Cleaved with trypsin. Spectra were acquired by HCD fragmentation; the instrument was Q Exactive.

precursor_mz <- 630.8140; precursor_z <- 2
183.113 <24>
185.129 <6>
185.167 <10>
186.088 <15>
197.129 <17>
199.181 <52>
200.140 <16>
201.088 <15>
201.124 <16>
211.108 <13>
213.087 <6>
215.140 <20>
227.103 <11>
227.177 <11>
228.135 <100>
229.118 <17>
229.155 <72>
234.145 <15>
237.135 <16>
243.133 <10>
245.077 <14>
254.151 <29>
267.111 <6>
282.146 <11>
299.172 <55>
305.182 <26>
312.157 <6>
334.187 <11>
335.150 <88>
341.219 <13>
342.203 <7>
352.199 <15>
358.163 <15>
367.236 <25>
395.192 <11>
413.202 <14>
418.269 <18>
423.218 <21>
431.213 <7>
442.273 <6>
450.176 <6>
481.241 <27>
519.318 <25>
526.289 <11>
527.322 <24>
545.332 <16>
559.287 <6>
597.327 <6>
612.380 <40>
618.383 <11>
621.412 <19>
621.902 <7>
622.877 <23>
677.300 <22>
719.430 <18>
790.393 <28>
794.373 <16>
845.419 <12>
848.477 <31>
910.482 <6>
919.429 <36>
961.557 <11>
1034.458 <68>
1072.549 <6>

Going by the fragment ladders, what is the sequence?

The uncharged mass of the precursor at m/z 630.8140 (2+) is 1259.613 Da.

The y series is read from the C-terminus and starts from water plus a proton (19.018):
y2 335.150: +316.132 = a gap (could be C(+57.02) + R, in either order)
y3 450.176: +115.026 = D
y5 677.300: +227.124 = a gap (could be A + R, or L/I + N, or Q + V, in either order)
y6 790.393: +113.093 = L/I
y7 919.429: +129.036 = E
y8 1034.458: +115.029 = D
Remainder from the last y ion to MH+: 226.16 = a gap consistent with L/I + L/I

b series, reading in from the N-terminus, initial value a proton (1.007):
b2 227.177: +226.170 = a gap consistent with L/I + L/I
b3 342.203: +115.026 = D

From these steps alone: [gap 226.170]DEL[gap 227.124]D[gap 316.132]. L stands for leucine or isoleucine, which have the same mass.

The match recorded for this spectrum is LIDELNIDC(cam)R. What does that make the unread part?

226.170 Da is LI, whose residues add up to 226.168.
227.124 Da is NI, whose residues add up to 227.127.
316.132 Da is C(cam)R, whose residues add up to 316.132.
Calculated mass 1259.618 Da; observed 1259.613 Da.

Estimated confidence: highly likely
Interpreted peaks: 335.150 is y2+, 450.176 is y3+, 677.300 is y5+, 790.393 is y6+, 919.429 is y7+, 1034.458 is y8+, 227.177 is b2+, 342.203 is b3+, 199.181 is a2+, 341.219 is internal LNI, 358.163 is internal IDE
Likely also present: INALETVTIASK/2 at m/z 630.37, with 228.135 is b2+, 234.145 is y2+, 299.172 is b3+, 305.182 is y3+, 418.269 is y4+, 519.318 is y5+, 618.383 is y6+, 719.430 is y7+, 848.477 is y8+, 961.557 is y9+